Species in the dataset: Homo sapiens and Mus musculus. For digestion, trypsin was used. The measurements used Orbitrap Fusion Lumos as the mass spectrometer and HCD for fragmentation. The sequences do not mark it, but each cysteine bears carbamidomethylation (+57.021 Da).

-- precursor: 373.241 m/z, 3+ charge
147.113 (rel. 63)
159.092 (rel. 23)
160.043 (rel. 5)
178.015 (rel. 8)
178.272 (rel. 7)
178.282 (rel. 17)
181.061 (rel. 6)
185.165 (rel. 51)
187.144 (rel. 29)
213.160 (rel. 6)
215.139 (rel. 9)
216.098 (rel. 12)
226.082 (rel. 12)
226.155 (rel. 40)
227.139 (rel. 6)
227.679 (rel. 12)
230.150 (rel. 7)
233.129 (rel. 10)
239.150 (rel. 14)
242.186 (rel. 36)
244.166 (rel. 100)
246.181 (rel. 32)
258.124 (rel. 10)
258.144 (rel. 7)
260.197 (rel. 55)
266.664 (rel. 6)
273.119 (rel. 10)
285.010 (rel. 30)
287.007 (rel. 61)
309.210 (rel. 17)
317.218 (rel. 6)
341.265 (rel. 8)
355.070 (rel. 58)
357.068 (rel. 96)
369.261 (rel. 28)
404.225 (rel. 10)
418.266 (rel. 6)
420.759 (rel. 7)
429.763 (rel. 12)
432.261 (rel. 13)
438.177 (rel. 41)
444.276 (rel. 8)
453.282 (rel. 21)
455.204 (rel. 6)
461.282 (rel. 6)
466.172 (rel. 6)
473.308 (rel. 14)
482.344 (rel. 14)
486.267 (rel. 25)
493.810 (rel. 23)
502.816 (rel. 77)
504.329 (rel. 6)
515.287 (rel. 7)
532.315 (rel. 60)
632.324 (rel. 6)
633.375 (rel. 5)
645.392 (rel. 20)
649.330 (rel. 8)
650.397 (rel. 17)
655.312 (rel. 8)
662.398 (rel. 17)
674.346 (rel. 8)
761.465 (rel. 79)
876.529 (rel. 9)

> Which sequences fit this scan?
1. LVRIYTKPK, 99%

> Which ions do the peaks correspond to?
244.166 is y2, 502.816 is y8²⁺, 147.113 is y1, 185.165 is a2, 226.155 is y2-H2O, 369.261 is b3, 493.810 is y8-H2O²⁺, 453.282 is y7²⁺, 473.308 is y4, 482.344 is b4, 341.265 is a3, 444.276 is y7-H2O²⁺, 227.139 is y2-NH3, 213.160 is b2